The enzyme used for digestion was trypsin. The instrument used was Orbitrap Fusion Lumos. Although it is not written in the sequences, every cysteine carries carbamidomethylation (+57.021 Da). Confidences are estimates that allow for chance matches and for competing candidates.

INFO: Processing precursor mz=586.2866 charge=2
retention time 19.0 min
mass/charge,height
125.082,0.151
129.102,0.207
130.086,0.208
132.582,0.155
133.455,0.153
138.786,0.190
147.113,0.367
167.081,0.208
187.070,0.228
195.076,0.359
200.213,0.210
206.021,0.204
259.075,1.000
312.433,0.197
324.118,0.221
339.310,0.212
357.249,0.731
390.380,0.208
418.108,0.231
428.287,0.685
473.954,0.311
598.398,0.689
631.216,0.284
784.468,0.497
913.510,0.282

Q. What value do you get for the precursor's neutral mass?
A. 1170.559 Da; that is (m/z − 1.00728) times 2.

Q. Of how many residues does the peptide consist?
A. Its length is 11 residues.

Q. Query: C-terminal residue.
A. That is lysine (K).

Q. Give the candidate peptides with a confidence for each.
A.
1. (pyro)-QM(ox)EGEGIAPIK - firm, 99%

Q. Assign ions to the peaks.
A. 129.102 y1-H2O, 130.086 y1-NH3, 147.113 y1, 187.070 int(EG), 195.076 b2-CH4SO, 259.075 b2, 324.118 b3-CH4SO, 357.249 y3, 428.287 y4, 598.398 y6, 784.468 y8, 913.510 y9